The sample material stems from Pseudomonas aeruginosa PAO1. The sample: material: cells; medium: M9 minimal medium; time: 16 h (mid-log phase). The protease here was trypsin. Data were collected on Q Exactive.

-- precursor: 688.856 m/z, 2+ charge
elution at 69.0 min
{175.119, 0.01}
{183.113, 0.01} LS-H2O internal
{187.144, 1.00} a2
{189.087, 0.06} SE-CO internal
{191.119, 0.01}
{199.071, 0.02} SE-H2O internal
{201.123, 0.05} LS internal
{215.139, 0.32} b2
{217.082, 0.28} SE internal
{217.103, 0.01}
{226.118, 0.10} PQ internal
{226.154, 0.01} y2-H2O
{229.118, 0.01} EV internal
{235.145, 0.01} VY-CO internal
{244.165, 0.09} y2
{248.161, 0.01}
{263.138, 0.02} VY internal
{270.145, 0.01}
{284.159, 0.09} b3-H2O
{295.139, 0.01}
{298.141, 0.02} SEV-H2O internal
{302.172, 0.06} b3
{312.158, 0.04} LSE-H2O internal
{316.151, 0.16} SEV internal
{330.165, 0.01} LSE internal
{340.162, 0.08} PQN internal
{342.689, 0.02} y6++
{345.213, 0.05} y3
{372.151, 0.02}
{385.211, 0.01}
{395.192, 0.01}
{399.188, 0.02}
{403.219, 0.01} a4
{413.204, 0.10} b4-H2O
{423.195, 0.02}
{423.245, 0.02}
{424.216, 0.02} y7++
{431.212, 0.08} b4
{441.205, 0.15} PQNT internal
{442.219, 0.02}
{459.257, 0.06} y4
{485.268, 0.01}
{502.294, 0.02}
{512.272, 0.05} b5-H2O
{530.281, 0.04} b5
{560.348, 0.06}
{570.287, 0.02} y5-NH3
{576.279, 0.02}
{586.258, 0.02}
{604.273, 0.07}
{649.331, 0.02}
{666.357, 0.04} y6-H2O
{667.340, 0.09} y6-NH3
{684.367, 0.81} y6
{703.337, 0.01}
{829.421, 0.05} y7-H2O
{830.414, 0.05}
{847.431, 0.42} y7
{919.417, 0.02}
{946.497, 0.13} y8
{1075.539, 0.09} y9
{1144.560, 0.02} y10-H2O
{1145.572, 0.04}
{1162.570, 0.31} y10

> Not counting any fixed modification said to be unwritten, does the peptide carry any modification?
No modification to report.

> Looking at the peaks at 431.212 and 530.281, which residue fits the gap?
Delta = 99.069; match: valine (V) (residue mass 99.068).

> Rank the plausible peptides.
TLSEVYPQNTPK - 99%

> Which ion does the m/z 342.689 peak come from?
The peak at m/z 342.689 is assigned to y6++, which represents the last 6 residues (PQNTPK), charge 2+.

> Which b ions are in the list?
b2, b3, b4 and b5.

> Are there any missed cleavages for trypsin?
No site was missed.

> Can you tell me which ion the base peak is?
It is a2 at m/z 187.144: the first 2 residues (TL), charge 1+, minus CO.